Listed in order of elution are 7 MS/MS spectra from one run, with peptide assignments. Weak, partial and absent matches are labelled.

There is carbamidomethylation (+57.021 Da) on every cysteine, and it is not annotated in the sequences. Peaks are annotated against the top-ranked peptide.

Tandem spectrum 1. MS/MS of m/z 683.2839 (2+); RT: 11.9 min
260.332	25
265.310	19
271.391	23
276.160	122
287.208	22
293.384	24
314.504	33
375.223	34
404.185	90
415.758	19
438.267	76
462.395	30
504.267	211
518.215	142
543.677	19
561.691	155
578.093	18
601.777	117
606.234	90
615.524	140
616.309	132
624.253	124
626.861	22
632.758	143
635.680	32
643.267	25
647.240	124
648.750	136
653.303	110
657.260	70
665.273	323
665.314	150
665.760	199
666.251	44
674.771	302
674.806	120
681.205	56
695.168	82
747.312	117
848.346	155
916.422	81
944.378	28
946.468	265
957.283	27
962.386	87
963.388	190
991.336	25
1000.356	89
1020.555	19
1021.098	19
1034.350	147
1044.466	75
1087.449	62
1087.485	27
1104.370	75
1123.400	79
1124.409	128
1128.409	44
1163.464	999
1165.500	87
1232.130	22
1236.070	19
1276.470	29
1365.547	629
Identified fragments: [(1163.46, "y9"), (674.77, "precursor-NH3²⁺"), (504.27, "y4"), (848.35, "y6"), (632.76, "y10²⁺"), (518.22, "b5"), (624.25, "y10-NH3²⁺"), (276.16, "y2"), (962.39, "y7"), (375.22, "y3"), (944.38, "y7-H2O"), (991.34, "b8")]
Interpretation: TTSNNTY(ph)EVEK (98%)
Elemental formula: C53H85N14O26P
Organism: Homo sapiens

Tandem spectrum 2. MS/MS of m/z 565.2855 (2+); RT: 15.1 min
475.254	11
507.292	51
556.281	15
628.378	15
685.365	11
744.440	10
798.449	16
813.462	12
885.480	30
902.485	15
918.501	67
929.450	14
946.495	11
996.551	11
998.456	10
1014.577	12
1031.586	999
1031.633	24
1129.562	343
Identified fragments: [(1129.56, "precursor"), (918.50, "y9-H3PO4"), (885.48, "b9-H3PO4"), (798.45, "b8-H3PO4"), (628.38, "b6"), (556.28, "precursor-H2O²⁺"), (929.45, "y8"), (475.25, "y5-H3PO4"), (744.44, "y7-H3PO4"), (998.46, "y9-H2O")]
Interpretation: LSSLRAS(ph)TSK (50%); LSSLRASTS(ph)K (20%); LSSLRAST(ph)SK (20%)
The site of the modification is ambiguous.
Organism: Homo sapiens

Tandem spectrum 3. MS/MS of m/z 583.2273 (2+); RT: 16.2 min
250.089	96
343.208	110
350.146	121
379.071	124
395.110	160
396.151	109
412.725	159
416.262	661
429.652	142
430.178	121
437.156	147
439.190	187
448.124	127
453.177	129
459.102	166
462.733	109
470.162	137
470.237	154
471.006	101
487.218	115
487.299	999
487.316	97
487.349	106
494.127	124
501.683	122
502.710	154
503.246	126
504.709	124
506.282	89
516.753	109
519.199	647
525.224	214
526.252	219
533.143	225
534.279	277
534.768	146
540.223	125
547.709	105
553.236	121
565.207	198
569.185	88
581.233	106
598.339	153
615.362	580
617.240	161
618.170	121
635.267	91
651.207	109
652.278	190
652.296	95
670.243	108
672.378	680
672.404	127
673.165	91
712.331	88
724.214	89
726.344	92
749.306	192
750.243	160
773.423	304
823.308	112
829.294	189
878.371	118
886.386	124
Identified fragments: [(519.20, "y7²⁺"), (749.31, "y5"), (343.21, "y3"), (547.71, "y8²⁺")]
Interpretation: AGCQY(ph)YAPR (65%); AGCQYY(ph)APR (25%)
The site of the modification is ambiguous.
Organism: Homo sapiens

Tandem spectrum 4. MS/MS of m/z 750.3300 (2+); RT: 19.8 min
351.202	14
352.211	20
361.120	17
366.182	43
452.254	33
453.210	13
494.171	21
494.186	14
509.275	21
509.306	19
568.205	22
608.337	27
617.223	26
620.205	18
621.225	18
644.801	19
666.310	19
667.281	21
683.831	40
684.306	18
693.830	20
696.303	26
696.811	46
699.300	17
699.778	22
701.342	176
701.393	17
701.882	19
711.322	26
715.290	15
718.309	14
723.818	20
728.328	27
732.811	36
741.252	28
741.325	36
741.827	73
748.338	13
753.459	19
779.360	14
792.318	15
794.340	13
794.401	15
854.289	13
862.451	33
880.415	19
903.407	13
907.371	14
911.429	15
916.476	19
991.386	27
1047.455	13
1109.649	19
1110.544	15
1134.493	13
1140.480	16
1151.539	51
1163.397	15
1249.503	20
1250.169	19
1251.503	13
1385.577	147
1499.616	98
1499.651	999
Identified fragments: [(1499.65, "precursor"), (701.34, "precursor-H3PO4²⁺"), (741.83, "precursor-NH3²⁺"), (1151.54, "y12-H3PO4"), (366.18, "b3"), (741.33, "precursor-H2O²⁺"), (862.45, "y9-H3PO4"), (452.25, "y4"), (991.39, "b9"), (608.34, "y6"), (509.28, "y5"), (1249.50, "y12"), (644.80, "y13-H3PO4²⁺"), (351.20, "y3"), (453.21, "b4"), (794.34, "b8-H3PO4"), (903.41, "y8"), (1134.49, "y11"), (1047.46, "y10")]
Interpretation: LHDSSGS(ph)QVGTGFK (65%); LHDSS(ph)GSQVGTGFK (30%)
The site of the modification is ambiguous.
Organism: Homo sapiens

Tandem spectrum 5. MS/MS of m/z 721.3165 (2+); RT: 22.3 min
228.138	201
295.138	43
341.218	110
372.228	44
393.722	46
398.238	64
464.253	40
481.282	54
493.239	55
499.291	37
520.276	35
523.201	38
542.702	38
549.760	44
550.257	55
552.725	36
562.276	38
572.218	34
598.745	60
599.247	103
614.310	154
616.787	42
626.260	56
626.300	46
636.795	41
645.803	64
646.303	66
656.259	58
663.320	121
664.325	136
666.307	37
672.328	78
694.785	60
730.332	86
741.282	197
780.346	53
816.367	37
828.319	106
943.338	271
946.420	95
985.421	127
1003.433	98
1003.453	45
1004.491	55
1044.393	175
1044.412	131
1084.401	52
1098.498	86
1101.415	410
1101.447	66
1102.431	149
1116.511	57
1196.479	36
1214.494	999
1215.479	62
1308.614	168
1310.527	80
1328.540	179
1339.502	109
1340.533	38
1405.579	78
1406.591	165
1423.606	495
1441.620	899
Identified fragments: [(1214.49, "y11"), (1441.62, "precursor"), (1101.42, "y10"), (943.34, "y8"), (228.14, "b2"), (741.28, "y6"), (1328.54, "y12"), (1044.39, "y9"), (614.31, "b6"), (341.22, "b3"), (828.32, "y7"), (599.25, "y11-NH3²⁺"), (1003.43, "y10-H3PO4"), (946.42, "y9-H3PO4"), (730.33, "y7-H3PO4"), (1310.53, "y12-H2O"), (672.33, "precursor-H3PO4²⁺"), (398.24, "b4"), (598.75, "y11-H2O²⁺"), (656.26, "y12-NH3²⁺"), (1116.51, "y11-H3PO4"), (626.26, "y5"), (481.28, "b5-H2O"), (1084.40, "y10-NH3"), (372.23, "y3"), (542.70, "y10-NH3²⁺"), (499.29, "b5"), (816.37, "b8"), (1196.48, "y11-H2O")]
Interpretation: LNLGTDSDSS(ph)PQK (85%); LNLGTDSDS(ph)SPQK (15%)
The site of the modification is ambiguous.
Elemental formula: C55H93N16O27P
Organism: Homo sapiens

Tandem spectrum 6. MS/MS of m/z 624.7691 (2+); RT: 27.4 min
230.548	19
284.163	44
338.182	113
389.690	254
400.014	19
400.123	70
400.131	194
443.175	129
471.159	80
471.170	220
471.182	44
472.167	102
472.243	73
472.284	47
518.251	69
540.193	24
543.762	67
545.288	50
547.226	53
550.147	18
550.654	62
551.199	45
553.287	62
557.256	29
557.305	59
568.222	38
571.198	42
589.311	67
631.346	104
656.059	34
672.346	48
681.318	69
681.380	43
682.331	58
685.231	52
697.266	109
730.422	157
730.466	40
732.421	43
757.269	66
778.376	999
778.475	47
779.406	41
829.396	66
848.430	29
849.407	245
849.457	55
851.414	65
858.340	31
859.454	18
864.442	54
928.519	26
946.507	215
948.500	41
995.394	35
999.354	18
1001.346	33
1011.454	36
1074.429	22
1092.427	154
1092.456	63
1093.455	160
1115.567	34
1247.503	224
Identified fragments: [(778.38, "y6"), (389.69, "y6²⁺"), (849.41, "y7"), (1092.43, "y8"), (338.18, "y2"), (697.27, "b6"), (471.16, "b4"), (400.12, "b3"), (681.32, "y5"), (568.22, "b5"), (1074.43, "b9")]
Interpretation: GVY(ph)APEDVYR (99%)
Elemental formula: C53H78N13O20P
Organism: Homo sapiens

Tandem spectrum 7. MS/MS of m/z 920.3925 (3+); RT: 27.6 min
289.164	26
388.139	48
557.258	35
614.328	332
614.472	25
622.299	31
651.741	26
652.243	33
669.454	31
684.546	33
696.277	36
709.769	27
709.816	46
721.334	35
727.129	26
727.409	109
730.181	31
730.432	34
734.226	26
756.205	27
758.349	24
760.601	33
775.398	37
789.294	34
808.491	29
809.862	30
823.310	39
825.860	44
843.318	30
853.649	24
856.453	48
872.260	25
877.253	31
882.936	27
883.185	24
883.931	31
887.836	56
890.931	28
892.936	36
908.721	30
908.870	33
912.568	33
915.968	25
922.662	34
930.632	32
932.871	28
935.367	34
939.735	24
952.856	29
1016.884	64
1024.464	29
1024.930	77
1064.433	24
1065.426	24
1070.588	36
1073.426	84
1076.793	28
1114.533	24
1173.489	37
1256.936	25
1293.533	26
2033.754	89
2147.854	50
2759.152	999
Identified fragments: [(2759.15, "precursor"), (614.33, "y5"), (727.41, "y6"), (1073.43, "b18²⁺"), (1016.88, "b17²⁺"), (887.84, "b15²⁺"), (856.45, "y7"), (709.82, "b13-H3PO4²⁺"), (823.31, "b14²⁺"), (652.24, "b11²⁺+i"), (622.30, "y10²⁺"), (289.16, "y2"), (651.74, "b11²⁺"), (1064.43, "b18-H2O²⁺"), (1114.53, "y9")]
Interpretation: S(ph)QTTTERDSDTDVEEEELPVENR (45%); SQTTTERDS(ph)DTDVEEEELPVENR (15%); SQT(ph)TTERDSDTDVEEEELPVENR (10%); SQTT(ph)TERDSDTDVEEEELPVENR (10%)
The site of the modification is ambiguous.

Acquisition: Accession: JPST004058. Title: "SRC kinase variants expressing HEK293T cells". Taxon: Homo sapiens. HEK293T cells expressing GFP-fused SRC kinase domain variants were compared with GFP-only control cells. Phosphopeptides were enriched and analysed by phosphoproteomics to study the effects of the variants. Sample conditions: strain: HEK293T; material: cell lysate; extract: TiO2 phosphopeptide enrichment. The protease here was trypsin.